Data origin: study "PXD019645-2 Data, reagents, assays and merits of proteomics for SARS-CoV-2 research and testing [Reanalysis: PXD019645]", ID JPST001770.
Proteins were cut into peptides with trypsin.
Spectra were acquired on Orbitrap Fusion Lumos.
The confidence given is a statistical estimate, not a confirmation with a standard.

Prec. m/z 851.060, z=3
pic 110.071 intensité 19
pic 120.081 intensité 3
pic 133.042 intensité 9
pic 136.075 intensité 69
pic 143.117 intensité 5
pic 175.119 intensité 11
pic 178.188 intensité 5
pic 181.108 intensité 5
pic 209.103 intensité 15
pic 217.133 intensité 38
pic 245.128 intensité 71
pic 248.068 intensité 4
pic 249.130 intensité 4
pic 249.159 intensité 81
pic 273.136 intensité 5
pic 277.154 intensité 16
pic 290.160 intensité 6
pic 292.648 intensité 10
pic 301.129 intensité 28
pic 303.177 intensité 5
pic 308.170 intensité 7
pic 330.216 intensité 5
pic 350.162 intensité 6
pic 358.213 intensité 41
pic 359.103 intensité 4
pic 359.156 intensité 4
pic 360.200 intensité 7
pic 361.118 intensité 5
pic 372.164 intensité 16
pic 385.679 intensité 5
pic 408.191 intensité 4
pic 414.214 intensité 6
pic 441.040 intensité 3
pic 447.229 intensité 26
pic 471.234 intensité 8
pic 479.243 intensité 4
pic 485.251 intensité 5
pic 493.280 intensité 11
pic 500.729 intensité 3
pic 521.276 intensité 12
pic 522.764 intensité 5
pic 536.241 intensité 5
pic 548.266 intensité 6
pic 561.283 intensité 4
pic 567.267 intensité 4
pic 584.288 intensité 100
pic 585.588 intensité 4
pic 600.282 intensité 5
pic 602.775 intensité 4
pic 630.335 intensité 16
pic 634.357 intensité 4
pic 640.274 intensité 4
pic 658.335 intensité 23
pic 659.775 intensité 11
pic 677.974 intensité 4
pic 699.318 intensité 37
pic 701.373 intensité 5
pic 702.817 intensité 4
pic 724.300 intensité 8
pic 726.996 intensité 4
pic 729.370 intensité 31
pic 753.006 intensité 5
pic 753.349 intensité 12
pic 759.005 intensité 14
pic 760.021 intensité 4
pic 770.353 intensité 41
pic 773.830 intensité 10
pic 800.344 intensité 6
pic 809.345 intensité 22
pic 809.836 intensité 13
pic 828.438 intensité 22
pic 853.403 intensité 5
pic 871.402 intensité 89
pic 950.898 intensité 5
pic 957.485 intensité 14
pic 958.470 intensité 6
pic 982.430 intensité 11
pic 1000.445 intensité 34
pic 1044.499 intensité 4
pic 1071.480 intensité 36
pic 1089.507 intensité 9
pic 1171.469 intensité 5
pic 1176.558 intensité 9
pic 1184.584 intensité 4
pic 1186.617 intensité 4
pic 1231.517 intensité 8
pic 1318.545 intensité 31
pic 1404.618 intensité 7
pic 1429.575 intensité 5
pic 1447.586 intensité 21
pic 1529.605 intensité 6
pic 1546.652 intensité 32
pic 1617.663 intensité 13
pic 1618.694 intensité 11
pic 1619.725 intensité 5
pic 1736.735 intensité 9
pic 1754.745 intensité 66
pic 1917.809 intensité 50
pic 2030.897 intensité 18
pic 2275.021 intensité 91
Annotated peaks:
175.119,y1
303.177,y2
360.200,y3
447.229,y4
584.288,y5
292.648,y5 2+
699.318,y6
350.162,y6 2+
770.353,y7
385.679,y7 2+
871.402,y8
1000.445,y9
500.729,y9 2+
1071.480,y10
536.241,y10 2+
1231.517,y11
1318.545,y12
659.775,y12 2+
1447.586,y13
724.300,y13 2+
1546.652,y14
773.830,y14 2+
809.345,y15 2+
1754.745,y16
1917.809,y17
2030.897,y18
2275.021,y20
759.005,y20 3+
277.154,b2
521.276,b4
634.357,b5
567.267,y5-NH3
982.430,y9-H2O
1429.575,y13-H2O
800.344,y15-H2O 2+
1736.735,y16-H2O
950.898,y17-NH3 2+
249.159,a2
493.280,a4
181.108,HA-CO internal
209.103,HA internal
217.133,PF-CO internal
245.128,PF internal
248.068,SC(+57.02) internal
273.136,YH-CO internal
301.129,YH internal
308.170,HAV internal
358.213,PFI internal
361.118,C(+57.02)AE internal
372.164,YHA internal
408.191,YPF internal
414.214,IYH internal
471.234,YHAV internal
485.251,IYHA internal
561.283,FIYH internal
658.335,PFIYH internal
729.370,PFIYHA internal
110.071,Imm-H
120.081,Imm-F
133.042,Imm-C(cam)
136.075,Imm-Y
Candidate peptides:
- LYPFIYHAVESC(+57.02)AETADHSGQR [99%]
Mods: carbamidomethylation on C12
Theoretical neutral mass: 2550.1598 Da
Precursor neutral mass: 2550.158 Da
Residues the ladder does not order: L1-Y2, P3-F4